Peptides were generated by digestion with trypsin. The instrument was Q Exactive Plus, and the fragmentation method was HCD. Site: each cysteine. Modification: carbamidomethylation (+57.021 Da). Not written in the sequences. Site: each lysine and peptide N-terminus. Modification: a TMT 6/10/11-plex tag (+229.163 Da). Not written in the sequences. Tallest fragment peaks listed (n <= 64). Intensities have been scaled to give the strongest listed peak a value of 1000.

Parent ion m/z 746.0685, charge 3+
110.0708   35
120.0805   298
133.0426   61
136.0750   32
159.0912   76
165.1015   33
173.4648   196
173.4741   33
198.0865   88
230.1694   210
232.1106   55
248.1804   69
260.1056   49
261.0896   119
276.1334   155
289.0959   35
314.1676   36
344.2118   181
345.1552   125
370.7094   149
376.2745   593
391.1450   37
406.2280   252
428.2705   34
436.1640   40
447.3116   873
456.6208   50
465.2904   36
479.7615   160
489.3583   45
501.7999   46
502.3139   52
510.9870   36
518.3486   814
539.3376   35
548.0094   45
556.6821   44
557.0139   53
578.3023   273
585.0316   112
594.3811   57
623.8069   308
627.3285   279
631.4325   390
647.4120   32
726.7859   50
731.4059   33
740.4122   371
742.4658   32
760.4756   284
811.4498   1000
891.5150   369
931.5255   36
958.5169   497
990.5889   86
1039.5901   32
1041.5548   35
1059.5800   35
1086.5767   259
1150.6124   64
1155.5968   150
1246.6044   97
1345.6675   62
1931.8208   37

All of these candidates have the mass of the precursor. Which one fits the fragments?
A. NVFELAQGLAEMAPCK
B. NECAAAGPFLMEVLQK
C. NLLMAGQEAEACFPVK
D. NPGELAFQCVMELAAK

Option: D; peptide: NPGELAFQCVMELAAK. Per candidate, the matched b and y ions number 2 for A, 3 for B, 4 for C and 16 for D.

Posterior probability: 0.99
Matched peaks: 120.0805 imm F; 133.0426 imm C(cam); 230.1694 intact tag; 232.1106 int CV-CO; 260.1056 int CV; 261.0896 int ME; 276.1334 int FQ; 289.0959 int QC; 314.1676 int ELA; 344.2118 b1; 376.2745 y1; 391.1450 int CVM; 436.1640 int FQC; 447.3116 y2; 518.3486 y3; 627.3285 b4; 631.4325 y4; 740.4122 b5; 742.4658 y5-H2O; 760.4756 y5; 811.4498 b6; 891.5150 y6; 958.5169 b7; 990.5889 y7; 1086.5767 b8; 1150.6124 y8; 1246.6044 b9; 1345.6675 b10